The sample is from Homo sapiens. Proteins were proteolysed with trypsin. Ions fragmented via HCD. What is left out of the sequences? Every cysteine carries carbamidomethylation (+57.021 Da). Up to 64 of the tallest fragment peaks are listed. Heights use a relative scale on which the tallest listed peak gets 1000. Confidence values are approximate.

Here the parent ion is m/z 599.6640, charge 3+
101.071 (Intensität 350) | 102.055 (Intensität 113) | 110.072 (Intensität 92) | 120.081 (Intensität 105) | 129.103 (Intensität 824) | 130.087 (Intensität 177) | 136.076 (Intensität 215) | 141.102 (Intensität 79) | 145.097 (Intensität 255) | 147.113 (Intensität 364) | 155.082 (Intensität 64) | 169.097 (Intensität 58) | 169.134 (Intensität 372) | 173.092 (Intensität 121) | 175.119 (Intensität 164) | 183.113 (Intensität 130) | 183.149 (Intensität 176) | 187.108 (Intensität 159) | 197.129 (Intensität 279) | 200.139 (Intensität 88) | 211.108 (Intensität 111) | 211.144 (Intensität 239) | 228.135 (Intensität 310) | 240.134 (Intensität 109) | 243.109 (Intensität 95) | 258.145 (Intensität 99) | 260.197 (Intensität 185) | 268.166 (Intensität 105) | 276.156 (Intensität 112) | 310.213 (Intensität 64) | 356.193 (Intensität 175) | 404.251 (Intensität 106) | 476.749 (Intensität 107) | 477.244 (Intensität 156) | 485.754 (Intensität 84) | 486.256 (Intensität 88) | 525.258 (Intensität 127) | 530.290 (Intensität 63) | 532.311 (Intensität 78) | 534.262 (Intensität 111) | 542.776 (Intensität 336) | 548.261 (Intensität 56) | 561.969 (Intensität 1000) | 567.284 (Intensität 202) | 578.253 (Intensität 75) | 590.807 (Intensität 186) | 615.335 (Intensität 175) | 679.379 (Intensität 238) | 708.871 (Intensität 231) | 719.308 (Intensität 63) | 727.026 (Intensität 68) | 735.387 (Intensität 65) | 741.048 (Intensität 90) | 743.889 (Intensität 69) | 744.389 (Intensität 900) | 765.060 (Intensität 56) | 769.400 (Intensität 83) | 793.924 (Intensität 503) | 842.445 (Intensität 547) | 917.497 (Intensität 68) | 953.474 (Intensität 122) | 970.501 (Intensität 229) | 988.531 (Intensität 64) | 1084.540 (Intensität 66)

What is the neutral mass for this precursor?
1795.970 Da, which is the difference m/z − 1.00728 multiplied by 3.

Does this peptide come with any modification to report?
No modifications to list.

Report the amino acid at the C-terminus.
Lysine, written K.

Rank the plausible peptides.
IPVAGGDKAASSKPEEIK
Certainty: very strong
Alternatives: nothing close

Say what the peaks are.
y1 (147.113) | y2 (260.197) | y5 (615.335) | y8 (917.497) | y9 (988.531) | y10++ (530.290) | y14++ (708.871) | y15++ (744.389) | y16++ (793.924) | y17++ (842.445) | y17+++ (561.969) | b2 (211.144) | b3 (310.213) | b16++ (769.400) | y1-H2O (129.103) | y1-NH3 (130.087) | y9-NH3++ (486.256) | y15-H2O++ (735.387) | a2 (183.149) | internal PVA (268.166) | imm. E (102.055)
Likely also present: LNQYFQKEK/2 at m/z 599.32, with b2 (228.135) | y2 (276.156) | b3 (356.193) | y3 (404.251) | y4 (532.311) | y5 (679.379) | y7 (970.501) | y8 (1084.540)